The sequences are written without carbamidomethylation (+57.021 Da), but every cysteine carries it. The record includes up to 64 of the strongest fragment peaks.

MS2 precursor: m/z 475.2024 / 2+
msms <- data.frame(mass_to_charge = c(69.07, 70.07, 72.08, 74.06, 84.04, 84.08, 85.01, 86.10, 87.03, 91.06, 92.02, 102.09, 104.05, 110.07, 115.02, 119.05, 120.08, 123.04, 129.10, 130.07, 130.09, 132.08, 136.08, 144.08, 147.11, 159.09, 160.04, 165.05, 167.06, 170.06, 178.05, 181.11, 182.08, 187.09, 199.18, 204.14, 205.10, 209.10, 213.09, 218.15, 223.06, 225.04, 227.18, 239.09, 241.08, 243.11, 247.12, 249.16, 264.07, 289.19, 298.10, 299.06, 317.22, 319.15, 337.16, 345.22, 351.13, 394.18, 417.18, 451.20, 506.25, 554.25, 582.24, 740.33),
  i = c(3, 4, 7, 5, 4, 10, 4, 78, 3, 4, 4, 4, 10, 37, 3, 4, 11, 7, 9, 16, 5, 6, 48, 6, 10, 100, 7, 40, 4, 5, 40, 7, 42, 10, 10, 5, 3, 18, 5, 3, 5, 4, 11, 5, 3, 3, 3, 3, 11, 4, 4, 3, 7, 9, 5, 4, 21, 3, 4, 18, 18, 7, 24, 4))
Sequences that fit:
1) HAQGGMWY: firm, 99%
Modifications: none
Elemental formula: C43H56N12O11S
Error: -1.0 ppm
Explained intensity: 43%
From protein: T-complex protein 1 subunit eta (Cct7, P80313)
Residues: 468-475
Stretches of unproven order: H1-A2
Interpreted peaks:
immonium Q-NH3 84.04
immonium M 104.05
immonium H 110.07
immonium Y 136.08
immonium W 159.09
a2 181.11
y1 182.08
b2 209.10
int. QGG 243.11
b3-H2O 319.15
b3 337.16
b4 394.18
b5 451.20
a6 554.25
b6 582.24

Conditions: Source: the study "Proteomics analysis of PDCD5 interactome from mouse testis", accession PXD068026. Organism(s): Mus musculus. Recorded for this sample: material: testis; genotype: wild type; extract: PDCD5 immunoprecipitate. Proteins were subjected to digestion with trypsin. The measurements were made on Q Exactive Plus. Multiply charged fragments may be listed at their singly charged m/z, since the data were charge-deconvoluted.